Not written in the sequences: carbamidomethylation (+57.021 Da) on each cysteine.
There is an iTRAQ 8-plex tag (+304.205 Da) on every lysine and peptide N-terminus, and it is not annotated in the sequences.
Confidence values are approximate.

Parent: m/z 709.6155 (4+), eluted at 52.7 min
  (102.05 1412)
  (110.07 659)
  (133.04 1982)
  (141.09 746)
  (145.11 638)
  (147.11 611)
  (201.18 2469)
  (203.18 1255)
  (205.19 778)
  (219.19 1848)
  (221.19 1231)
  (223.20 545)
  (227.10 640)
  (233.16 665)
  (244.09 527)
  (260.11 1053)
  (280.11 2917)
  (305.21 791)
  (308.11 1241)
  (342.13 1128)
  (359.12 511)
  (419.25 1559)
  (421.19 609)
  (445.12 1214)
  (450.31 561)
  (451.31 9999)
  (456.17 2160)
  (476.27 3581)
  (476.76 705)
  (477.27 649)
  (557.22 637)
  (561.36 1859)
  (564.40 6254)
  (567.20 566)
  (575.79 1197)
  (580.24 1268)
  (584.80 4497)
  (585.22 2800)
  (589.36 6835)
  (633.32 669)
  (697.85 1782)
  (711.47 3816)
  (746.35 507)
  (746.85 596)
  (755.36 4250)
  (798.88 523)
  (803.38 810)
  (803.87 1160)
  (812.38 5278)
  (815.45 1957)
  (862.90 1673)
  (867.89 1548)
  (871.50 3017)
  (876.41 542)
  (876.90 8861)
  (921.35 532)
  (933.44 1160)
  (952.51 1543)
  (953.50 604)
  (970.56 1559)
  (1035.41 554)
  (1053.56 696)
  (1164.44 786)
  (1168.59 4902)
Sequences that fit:
#1 NGLPEHTDPEDNEIVCFLK, 99%
Modified residues: only the fixed ones
Monoisotopic mass: 2834.4370 Da
Source protein: GTPase activating protein and VPS9 domains 1 (Gapvd1, A0A8I5Y674)
Neutral mass: 2834.433 Da
Residues whose order the peaks leave open: P4-E5
Fragment matches:
102.05,Imm-E
110.07,Imm-H
133.04,Imm-C(cam)
227.10,int(PE)
244.09,int(NE)
260.11,int(VC)
280.11,int(CF-CO)
305.21,whole tag
308.11,int(CF)
342.13,int(DPE)
359.12,int(EDN)
419.25,b1
421.19,int(CFL)
451.31,y1
456.17,int(PEDN)
476.27,b2
476.76,b6++
477.27,y5-NH3++
561.36,a3
564.40,y2
575.79,b8-H2O++
580.24,int(PEHTD)
584.80,b8++
585.22,int(PEDNE)
589.36,b3
633.32,b9++
697.85,b10++
711.47,y3
746.35,b11-H2O++
746.85,b11-NH3++
755.36,b11++
803.38,b12-H2O++
803.87,b12-NH3++
812.38,b12++
815.45,b5
867.89,b13-H2O++
871.50,y4
876.90,b13++
933.44,b14++
952.51,b6
953.50,b6 isotope
970.56,y5
1053.56,b7
1168.59,b8

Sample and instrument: Sample from Rattus rattus. Proteins digested, iTRAQ 8-plex labelled, pooled, fractionated by liquid chromatography (fractions each run separately), analysed by LC-MS/MS on LTQ Orbitrap Velos. Experimental condition: material: INS-1E insulinoma cells; strain: INS-1E. Protein cleavage by trypsin. Recorded with HCD fragmentation (instrument: LTQ Orbitrap Velos).